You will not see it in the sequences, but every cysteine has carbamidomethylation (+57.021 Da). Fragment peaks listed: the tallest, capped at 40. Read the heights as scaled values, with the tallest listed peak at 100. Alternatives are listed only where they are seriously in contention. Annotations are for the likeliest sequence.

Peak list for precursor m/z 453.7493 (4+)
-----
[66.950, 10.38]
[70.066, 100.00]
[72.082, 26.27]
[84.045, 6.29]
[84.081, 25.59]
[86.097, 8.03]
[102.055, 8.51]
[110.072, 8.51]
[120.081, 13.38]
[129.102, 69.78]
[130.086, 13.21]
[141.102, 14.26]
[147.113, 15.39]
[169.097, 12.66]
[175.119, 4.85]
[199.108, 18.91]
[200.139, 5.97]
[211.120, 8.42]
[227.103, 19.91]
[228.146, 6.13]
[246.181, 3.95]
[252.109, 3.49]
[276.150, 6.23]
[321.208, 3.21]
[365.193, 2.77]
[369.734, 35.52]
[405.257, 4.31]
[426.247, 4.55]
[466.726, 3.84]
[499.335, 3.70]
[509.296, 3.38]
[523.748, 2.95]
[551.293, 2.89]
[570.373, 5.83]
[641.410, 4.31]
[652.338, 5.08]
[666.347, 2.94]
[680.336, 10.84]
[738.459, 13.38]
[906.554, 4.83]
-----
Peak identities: 175.119 = y1 +R; 499.335 = y4 +KPV; 570.373 = y5 +A; 641.410 = y6 +A; 321.208 = y6²⁺; 738.459 = y7 +P; 369.734 = y7²⁺; 405.257 = y8²⁺ +A; 906.554 = y9 +P; 228.146 = b2 +AR; 551.293 = b5 +PEP; 276.150 = b5²⁺; 680.336 = b6 +E; 509.296 = y10-H2O²⁺; 211.120 = b2-NH3; 652.338 = a6; 141.102 = int. PA-CO; 169.097 = int. PA; 199.108 = int. PE-CO; 200.139 = int. AK; 227.103 = int. PE; 70.066 = immonium P; 72.082 = immonium V; 84.045 = immonium E-H2O; 84.081 = immonium K-NH3; 102.055 = immonium E
Interpretation: ARPEPEPEPAPAAKPVR
Probability correct: 0.99
Mods: none | Precursor error: -0.5 ppm | Backbone bonds with an ion: 10 of 16 | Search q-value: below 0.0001 | From protein: DNA translocase FtsK (ftsK, Q9A262) | Taxon: Caulobacter vibrioides | Neutral mass: 1810.968 Da | Residues whose order the peaks leave open: A1-R2, P3-P5, P7-E8, K14-V16

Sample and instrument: In terms of species, the sample is from Caulobacter vibrioides. Conditions of this sample: strain: NA1000 derivative; material: cells; extract: anti-FLAG co-immunoprecipitation after formaldehyde crosslinking. Digestion protease: trypsin. Acquisition details: instrument Q Exactive Plus, fragmentation HCD.